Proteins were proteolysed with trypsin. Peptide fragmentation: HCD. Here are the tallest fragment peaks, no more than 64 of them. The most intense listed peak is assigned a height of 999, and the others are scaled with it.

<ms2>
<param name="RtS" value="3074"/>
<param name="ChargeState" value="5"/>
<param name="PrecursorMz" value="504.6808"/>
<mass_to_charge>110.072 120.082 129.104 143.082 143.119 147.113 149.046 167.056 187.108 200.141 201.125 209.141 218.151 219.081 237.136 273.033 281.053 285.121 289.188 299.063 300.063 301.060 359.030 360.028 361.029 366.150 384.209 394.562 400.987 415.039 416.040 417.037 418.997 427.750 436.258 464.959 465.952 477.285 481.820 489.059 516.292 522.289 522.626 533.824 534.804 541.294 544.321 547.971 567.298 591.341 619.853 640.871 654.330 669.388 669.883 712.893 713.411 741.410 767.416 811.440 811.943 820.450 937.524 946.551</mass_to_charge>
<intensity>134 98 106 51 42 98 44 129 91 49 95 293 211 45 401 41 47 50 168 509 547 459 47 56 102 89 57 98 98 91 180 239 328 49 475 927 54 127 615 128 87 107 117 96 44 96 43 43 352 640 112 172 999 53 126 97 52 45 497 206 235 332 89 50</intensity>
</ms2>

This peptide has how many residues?
The peptide has 24 residues.

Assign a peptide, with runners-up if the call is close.
HVFKDKVVLDVGSGTGILSMFAAK - very strong, 99%

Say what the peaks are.
654.330 y6+, 591.341 b10++, 767.416 y7+, 436.258 y4+, 237.136 b2+, 567.298 y5+, 820.450 b16++, 209.141 a2+, 811.943 b16-NH3++, 218.151 y2+, 811.440 b16-H2O++, 640.871 b11++, 289.188 y3+, 110.072 imm(H), 477.285 b8++, 129.104 y1-H2O+, 147.113 y1+, 394.562 b10+++, 120.082 imm(F), 712.893 b13++, 533.824 b9++, 201.125 y2-NH3+, 937.524 y9+, 366.150 internal-SMF, 384.209 b3+, 669.388 b12++, 143.082 internal-AA, 200.141 y2-H2O+, 427.750 b7++, 741.410 b14++, 219.081 internal-SM

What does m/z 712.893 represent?
The peak at m/z 712.893 belongs to b13++, i.e. the first 13 residues (HVFKDKVVLDVGS), charge 2+.

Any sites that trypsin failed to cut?
Yes, 2: after K4 and K6.